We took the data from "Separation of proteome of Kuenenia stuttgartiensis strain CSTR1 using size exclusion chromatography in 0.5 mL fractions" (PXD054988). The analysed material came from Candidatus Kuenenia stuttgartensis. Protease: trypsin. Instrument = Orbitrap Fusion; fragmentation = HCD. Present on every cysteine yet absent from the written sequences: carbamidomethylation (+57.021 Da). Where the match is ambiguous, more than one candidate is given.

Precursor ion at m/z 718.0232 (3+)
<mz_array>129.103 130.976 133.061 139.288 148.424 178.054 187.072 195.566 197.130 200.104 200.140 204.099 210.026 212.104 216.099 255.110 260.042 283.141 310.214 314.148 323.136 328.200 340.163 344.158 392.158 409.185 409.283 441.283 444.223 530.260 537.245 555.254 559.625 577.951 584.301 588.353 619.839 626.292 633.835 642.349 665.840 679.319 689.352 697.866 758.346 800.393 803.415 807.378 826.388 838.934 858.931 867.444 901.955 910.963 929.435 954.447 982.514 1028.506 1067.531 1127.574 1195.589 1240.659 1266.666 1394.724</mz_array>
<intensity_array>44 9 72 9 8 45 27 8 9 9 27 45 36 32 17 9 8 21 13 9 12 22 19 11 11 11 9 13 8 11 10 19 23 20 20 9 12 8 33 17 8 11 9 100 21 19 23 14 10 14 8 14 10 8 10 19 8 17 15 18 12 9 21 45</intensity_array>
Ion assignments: 697.866: b13++, 133.061: y1, 204.099: y2, 1394.724: b13, 633.835: b12++, 212.104: internal PN, 200.140: b2, 187.072: y2-NH3, 803.415: b15++, 328.200: b3, 283.141: internal PNA, 1266.666: b12, 758.346: y8, 584.301: b11++, 555.254: internal PNAGSQ, 340.163: internal QPN, 216.099: internal SQ, 867.444: b17++, 838.934: b16++, 441.283: b4, 409.185: internal AEHA, 344.158: internal AGSQ, 901.955: b18-H2O++, 689.352: b13-NH3++, 588.353: b5, 200.104: internal QA, 314.148: y3-H2O, 982.514: b9, 858.931: b17-NH3++, 910.963: b18++
Interpretation: AKQIFGAEHANVQPNAGSQAN (prob. 0.99)
Modified residues: none
Molecular formula: C91H142N30O31
Explained intensity: 58%
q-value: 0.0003
Species: Kuenenia stuttgartiensis
Termini: one end was not made by the enzyme
Order not fixed by the main ion series: A1-K2, G6-H9, A10-N11, P14-N15